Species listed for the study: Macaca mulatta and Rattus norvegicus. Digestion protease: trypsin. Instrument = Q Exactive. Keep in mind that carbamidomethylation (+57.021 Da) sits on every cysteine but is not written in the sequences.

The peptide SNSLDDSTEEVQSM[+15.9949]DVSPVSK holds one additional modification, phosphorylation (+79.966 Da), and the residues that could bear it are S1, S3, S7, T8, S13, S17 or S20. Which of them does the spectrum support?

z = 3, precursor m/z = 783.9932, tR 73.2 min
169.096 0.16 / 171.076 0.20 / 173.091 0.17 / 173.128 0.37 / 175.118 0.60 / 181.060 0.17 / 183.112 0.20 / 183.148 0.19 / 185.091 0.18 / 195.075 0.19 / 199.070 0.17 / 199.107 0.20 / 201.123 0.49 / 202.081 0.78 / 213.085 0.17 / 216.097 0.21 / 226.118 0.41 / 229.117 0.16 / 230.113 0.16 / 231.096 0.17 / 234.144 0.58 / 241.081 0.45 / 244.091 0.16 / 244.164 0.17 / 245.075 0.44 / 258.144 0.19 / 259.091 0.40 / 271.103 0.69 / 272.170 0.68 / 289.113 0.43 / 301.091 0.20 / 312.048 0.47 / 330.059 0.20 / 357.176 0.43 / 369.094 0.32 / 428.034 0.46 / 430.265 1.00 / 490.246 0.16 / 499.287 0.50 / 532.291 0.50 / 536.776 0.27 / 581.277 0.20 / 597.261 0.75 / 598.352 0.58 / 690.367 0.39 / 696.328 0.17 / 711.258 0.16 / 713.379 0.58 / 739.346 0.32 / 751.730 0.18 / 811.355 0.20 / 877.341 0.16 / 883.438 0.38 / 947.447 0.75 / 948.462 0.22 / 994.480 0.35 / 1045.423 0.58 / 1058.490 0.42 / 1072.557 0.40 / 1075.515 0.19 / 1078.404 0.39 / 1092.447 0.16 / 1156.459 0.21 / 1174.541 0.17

It is on S17, making the peptide SNSLDDSTEEVQSM[+15.9949]DVS[+79.9663]PVSK. y2 at 234.144 and y4 at 430.265: consistent with S17, not with S20. A fit to y5 at 597.261, y6 at 696.328 and y7 at 811.355 is obtained with S17 and not with S13. The fragment evidence, y5 at 597.261, y9 at 1045.423 and b10 at 1078.404, agrees with S17 but not with T8.

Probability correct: 99%
Peak labels: 234.144: y2 +SK, 430.265: y4 +PV, 597.261: y5 +S[+79.9663], 696.328: y6 +V, 811.355: y7 +D, 1045.423: y9 +SM[+15.9949], 202.081: b2 +SN, 289.113: b3 +S, 1078.404: b10, 499.287: y5-H3PO4, 598.352: y6-H3PO4, 713.379: y7-H3PO4, 947.447: y9-H3PO4, 1156.459: y10-NH3, 271.103: b3-H2O, 357.176: int. EVQ